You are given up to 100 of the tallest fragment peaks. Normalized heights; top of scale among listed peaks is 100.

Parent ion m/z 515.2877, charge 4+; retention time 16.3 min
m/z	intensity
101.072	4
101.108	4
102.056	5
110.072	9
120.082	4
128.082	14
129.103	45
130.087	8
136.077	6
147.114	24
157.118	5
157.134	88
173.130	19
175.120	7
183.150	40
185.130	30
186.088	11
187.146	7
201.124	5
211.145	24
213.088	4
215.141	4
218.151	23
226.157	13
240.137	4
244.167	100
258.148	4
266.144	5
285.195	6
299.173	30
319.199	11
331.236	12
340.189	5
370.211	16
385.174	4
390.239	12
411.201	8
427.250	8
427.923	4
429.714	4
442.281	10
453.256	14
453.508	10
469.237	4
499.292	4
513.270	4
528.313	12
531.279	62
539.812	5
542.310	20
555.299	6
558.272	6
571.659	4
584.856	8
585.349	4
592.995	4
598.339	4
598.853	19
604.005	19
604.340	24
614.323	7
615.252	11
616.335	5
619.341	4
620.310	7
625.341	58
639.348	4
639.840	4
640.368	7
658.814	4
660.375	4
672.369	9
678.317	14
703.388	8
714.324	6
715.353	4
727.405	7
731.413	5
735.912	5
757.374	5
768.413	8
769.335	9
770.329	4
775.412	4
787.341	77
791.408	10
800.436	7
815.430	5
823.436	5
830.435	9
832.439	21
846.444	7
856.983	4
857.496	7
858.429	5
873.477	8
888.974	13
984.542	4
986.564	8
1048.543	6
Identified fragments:
y1: 147.114
y2: 218.151
y3: 319.199
y5: 531.279
y5^2+: 266.144
y6: 678.317
y7: 791.408
y10: 1048.543
y12^2+: 639.348
y13^2+: 703.388
y15^2+: 832.439
y15^3+: 555.299
y16^2+: 888.974
y16^3+: 592.995
y17^3+: 625.341
b2: 185.130
b15^3+: 542.310
b17^3+: 614.323
y1-18: 129.103
y1-17: 130.087
y2-17: 201.124
y5-18: 513.270
y7-64: 727.405
y10-64: 984.542
y15-64^2+: 800.436
y15-18^2+: 823.436
y16-64^2+: 856.983
a2: 157.134
SGI-18 internal: 240.137
SGI internal: 258.148
PLE internal: 340.189
PDTA internal: 385.174
imm K: 101.108
imm E: 102.056
Suggested sequence: ALPLEEKTKSGIIM(+15.99)PDTAK (99%)
Intensity explained: 41%
Cleavages seen: 13 of 18
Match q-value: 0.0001
Source protein: Co-chaperonin GroES (groES, A0A8S0XB40)
Location: 14-32
Residues the ladder does not order: A1-L2, T8-K9, S10-I12

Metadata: The sample originates from Acididesulfobacillus acetoxydans. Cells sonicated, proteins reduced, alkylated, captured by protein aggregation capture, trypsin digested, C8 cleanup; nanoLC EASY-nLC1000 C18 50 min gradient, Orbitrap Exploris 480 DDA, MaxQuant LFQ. Proteins were proteolysed with trypsin. Mass spectrometer Orbitrap Exploris 480, fragmentation HCD.